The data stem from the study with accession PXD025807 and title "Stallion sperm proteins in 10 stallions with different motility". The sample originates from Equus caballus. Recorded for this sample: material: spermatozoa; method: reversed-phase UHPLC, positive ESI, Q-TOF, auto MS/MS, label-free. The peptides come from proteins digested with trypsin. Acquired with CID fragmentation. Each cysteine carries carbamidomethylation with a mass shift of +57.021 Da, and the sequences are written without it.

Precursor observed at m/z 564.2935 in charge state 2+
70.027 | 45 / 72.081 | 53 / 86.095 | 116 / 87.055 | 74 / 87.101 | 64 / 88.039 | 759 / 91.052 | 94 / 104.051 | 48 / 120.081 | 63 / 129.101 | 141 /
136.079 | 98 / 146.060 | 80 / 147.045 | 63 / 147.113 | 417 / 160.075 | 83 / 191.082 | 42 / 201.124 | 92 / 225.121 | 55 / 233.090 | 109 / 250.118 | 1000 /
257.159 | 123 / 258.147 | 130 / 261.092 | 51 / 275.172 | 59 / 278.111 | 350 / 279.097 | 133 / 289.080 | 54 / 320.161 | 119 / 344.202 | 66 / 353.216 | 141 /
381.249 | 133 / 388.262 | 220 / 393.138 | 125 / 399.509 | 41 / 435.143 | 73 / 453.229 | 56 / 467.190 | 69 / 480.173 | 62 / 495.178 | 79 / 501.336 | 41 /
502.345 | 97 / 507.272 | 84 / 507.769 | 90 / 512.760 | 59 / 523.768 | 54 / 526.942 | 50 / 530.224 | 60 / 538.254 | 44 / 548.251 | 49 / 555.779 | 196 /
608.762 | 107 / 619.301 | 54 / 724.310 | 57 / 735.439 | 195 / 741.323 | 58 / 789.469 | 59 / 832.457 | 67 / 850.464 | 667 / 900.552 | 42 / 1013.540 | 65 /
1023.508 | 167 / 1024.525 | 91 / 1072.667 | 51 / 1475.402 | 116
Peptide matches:
* NYDSFLLQK, probability 99%
Backbone bonds with an ion: 8 of 8; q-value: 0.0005; Precursor neutral mass: 1126.572 Da
Fragment matches: 86.095 (L/I immonium), 87.055 (a1), 88.039 (D immonium), 120.081 (F immonium), 129.101 (y1-H2O), 147.113 (y1), 250.118 (a2), 257.159 (y2-H2O), 258.147 (y2-NH3), 261.092 (b2-NH3), 275.172 (y2), 278.111 (b2), 279.097 (internal YD), 388.262 (y3), 393.138 (b3), 480.173 (b4), 501.336 (y4), 507.272 (y8++), 507.769 (y8++ M+1), 555.779 (parent-NH3++), 735.439 (y6), 832.457 (y7-H2O), 850.464 (y7), 1013.540 (y8)